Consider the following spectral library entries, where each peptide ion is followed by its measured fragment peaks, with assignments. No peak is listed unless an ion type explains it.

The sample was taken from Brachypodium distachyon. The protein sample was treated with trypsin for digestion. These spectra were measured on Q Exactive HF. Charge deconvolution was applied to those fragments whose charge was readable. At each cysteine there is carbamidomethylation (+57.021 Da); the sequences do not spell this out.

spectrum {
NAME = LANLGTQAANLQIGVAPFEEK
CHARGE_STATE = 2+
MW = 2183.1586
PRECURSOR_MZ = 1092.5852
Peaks
649.319 [100] <y5>
720.356 [56] <y6>
876.446 [52] <y8>
299.171 [36] <b3>
989.529 [24] <y9>
1486.784 [22] <y14>
1415.759 [20] <y13>
1344.716 [16] <y12>
129.102 [15] <y1-H2O>
1117.584 [13] <y10>
1230.667 [12] <y11>
1772.915 [10] <y17>
469.275 [8] <b5>
374.170 [8] <int. PFE>
147.113 [8] <y1>
503.213 [8] <int. PFEE>
1100.568 [8] <y10-NH3>
185.128 [7] <b2>
387.189 [7] <y3-H2O>
681.361 [6] <b7-NH3>
752.398 [6] <b8-NH3>
1067.593 [6] <b11>
384.263 [6] <a4>
228.134 [6] <int. NL>
553.299 [6] <b6-NH3>
769.415 [5] <b8>
276.156 [5] <y2>
819.416 [5] <y7>
631.309 [5] <y5-H2O>
200.140 [5] <int. NL-CO>
698.382 [5] <b7>
1715.885 [5] <y16>
412.256 [5] <b4>
702.341 [5] <y6-H2O>
452.250 [5] <b5-NH3>
405.198 [4] <y3>
245.128 [4] <int. PF>
823.430 [4] <b9-NH3>
937.471 [4] <b10-NH3>
1050.548 [4] <b11-NH3>
840.451 [3] <b9>
1178.605 [3] <b12-NH3>
120.081 [3] <Imm-F>
680.373 [3] <b7-H2O>
552.263 [3] <y4>
751.409 [3] <b8-H2O>
157.133 [3] <a2>
186.087 [2] <int. AN>
}
Confidence in the match: confident

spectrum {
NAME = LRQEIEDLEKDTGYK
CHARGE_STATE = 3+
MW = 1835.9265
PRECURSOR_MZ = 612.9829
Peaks
1836.926 [100] <precursor>
884.446 [69] <b7>
129.102 [57] <y1-H2O>
136.076 [42] <Imm-Y>
147.113 [35] <y1>
527.294 [34] <b4>
468.245 [29] <y4>
711.364 [24] <y6>
840.411 [23] <y7>
130.086 [22] <y1-NH3>
583.271 [21] <y5>
953.495 [18] <y8>
640.378 [17] <b5>
769.419 [16] <b6>
1126.574 [15] <b9>
1068.517 [14] <y9>
997.532 [12] <b8>
1369.695 [10] <b11>
201.123 [9] <int. DL-CO>
253.165 [8] <b2-NH3>
243.135 [7] <int. EI>
215.139 [7] <int. EI-CO>
565.262 [6] <y5-H2O>
822.397 [6] <y7-H2O>
310.176 [5] <y2>
270.193 [5] <b2>
442.728 [4] <b7^2>
764.380 [4] <b13^2>
229.118 [3] <int. DL>
227.066 [3] <int. ED-H2O>
398.250 [3] <b3>
356.190 [3] <y6^2>
367.197 [3] <y3>
358.163 [3] <int. IED>
1098.573 [2] <a9>
1197.562 [2] <y10>
245.076 [2] <int. ED>
607.305 [2] <precursor-NH3^3>
420.707 [2] <y7^2>
599.284 [2] <y10^2>
411.705 [2] <y7-H2O^2>
693.355 [2] <y6-H2O>
755.383 [1] <b13-H2O^2>
}
Confidence in the match: confident

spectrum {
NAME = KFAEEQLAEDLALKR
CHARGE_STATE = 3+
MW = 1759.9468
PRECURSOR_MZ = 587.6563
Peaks
487.335 [100] <y4>
915.524 [84] <y8>
715.448 [76] <y6>
844.489 [63] <y7>
416.297 [56] <y3>
600.417 [52] <y5>
175.119 [52] <y1>
120.081 [42] <Imm-F>
201.087 [22] <int. AE>
605.295 [21] <b5>
303.214 [20] <y2>
733.349 [13] <b6>
259.093 [11] <int. EE>
316.115 [11] <int. AED>
1028.616 [10] <y9>
185.129 [9] <int. LA>
219.113 [8] <int. FA>
829.401 [8] <b7-NH3>
173.093 [8] <int. AE-CO>
245.078 [8] <int. ED>
276.171 [6] <b2>
244.171 [5] <y4^2>
157.134 [5] <int. LA-CO>
358.227 [5] <y6^2>
330.129 [5] <int. AEE>
300.711 [4] <y5^2>
}
Confidence in the match: confident